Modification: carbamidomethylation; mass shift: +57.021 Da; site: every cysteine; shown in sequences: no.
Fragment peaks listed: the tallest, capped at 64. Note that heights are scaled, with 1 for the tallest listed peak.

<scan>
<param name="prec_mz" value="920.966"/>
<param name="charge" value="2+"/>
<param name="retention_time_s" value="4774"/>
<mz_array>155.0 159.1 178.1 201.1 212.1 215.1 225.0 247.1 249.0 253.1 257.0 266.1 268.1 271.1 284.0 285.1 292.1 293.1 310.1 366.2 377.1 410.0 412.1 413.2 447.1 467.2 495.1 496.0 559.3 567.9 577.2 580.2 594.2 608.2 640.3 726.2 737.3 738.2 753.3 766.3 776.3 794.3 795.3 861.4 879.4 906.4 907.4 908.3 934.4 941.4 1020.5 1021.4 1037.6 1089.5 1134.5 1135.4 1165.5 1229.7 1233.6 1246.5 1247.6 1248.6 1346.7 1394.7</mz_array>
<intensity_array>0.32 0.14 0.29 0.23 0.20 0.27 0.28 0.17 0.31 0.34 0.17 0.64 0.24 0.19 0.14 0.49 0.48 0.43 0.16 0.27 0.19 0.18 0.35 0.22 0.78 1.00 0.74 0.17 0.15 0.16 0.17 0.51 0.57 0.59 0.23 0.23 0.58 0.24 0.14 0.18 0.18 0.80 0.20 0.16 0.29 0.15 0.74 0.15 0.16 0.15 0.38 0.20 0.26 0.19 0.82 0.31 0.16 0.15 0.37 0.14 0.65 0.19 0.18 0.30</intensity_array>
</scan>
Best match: LEDHLEGIINIFHQY (confidence 99%)
Modifications: none
Monoisotopic mass: 1839.9155 Da
Cleavages seen: 10 of 14
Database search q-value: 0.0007
Neutral mass: 1839.917 Da
Termini: one end was not made by the enzyme
Order not shown by the fragments: L1-H4, Q14-Y15
Peak assignments:
467.2  a4
1134.5  b10
794.3  b7
447.1  y3
495.1  b4
907.4  b8
1247.6  b11
608.2  b5
737.3  b6
594.2  y4
292.1  y2-H2O
1020.5  b9
1233.6  y10
1135.4  b10 13C
1394.7  b12
879.4  a8
225.0  b2-H2O
215.1  a2
738.2  b6 13C
1021.4  b9 13C
795.3  b7 13C
1248.6  b11 13C
1346.7  y11
776.3  b7-H2O
766.3  a7 or b13^2
577.2  y4-NH3
496.0  b4 13C
310.1  y2
567.9  b10^2
934.4  y7
908.3  b8 13C

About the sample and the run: Enzyme used for proteolysis: trypsin. Fragmentation used: HCD. Low-resolution MS/MS; allow 0.5 m/z on fragment masses.